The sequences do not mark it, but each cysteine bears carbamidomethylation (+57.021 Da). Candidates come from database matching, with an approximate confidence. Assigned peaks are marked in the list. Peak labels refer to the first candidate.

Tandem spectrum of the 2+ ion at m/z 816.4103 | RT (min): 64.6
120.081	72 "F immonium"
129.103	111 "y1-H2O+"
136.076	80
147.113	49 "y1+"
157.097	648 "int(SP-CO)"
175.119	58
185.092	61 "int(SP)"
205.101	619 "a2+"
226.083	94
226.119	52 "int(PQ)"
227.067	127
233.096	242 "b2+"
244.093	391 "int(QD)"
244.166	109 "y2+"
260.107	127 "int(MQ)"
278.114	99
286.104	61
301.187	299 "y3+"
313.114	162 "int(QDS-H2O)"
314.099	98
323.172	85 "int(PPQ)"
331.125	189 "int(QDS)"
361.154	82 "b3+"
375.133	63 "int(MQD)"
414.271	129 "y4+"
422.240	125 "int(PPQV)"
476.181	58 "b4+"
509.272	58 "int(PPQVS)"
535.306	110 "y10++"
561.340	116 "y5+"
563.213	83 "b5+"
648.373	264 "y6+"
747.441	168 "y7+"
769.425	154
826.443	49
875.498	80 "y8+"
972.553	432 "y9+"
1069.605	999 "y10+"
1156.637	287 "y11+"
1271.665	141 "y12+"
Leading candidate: TMQDSPPQVSFIGPK
Conf.: near certain, 99%
Formula: C72H114N18O23S
Theoretical neutral mass: 1630.8025 Da
Precursor error: +2.2 ppm
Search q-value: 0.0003
Neutral mass: 1630.806 Da
Specificity: one end was not made by the enzyme
Residues the ladder does not order: T1-M2

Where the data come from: The peptides result from digestion with trypsin. The instrument used was Q Exactive.